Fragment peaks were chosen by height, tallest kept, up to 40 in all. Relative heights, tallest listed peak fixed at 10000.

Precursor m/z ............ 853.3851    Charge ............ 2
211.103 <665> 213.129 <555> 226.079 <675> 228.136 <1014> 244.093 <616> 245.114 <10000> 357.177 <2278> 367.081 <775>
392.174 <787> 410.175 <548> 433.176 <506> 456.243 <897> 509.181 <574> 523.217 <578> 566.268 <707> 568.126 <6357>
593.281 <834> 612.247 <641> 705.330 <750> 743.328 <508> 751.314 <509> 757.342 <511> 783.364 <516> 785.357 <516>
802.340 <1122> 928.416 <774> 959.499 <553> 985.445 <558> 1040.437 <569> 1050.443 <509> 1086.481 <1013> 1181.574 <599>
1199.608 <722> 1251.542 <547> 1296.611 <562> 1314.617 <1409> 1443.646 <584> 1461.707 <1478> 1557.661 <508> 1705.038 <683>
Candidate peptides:
1. INEVDADGNGTIDFPE [0.99]
PTMs: none | Calculated monoisotopic mass: 1704.7479 Da | Error: +4.6 ppm | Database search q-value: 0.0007 | From protein: Calmodulin-1 (CALM1, P0DP23) | Protein positions: 53-68 | Organism: Homo sapiens | Measured neutral mass: 1704.756 Da
Explained peaks: 245.11 y2; 392.17 y3; 228.14 b2; 357.18 b3; 456.24 b4; 757.34 b7; 928.42 b9; 985.45 b10; 1086.48 b11; 1199.61 b12; 1314.62 b13; 1461.71 b14; 211.10 b2-NH3; 1181.57 b12-H2O; 1296.61 b13-H2O; 1443.65 b14-H2O; 244.09 int NE

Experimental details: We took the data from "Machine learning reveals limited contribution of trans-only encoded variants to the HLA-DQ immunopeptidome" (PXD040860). Material from Homo sapiens was analysed. Sample conditions: run type: fraction series; strain: IHW09063; material: HLA-homozygous B lymphoblastoid cells; medium: RPMI with 15% fetal bovine serum and sodium pyruvate; extract: HLA-DQ-bound peptides (SPVL3 antibody affinity eluate); fraction: RP-HPLC fraction 21. The workflow contained no protease digestion step. MS/MS acquired on TripleTOF 5600.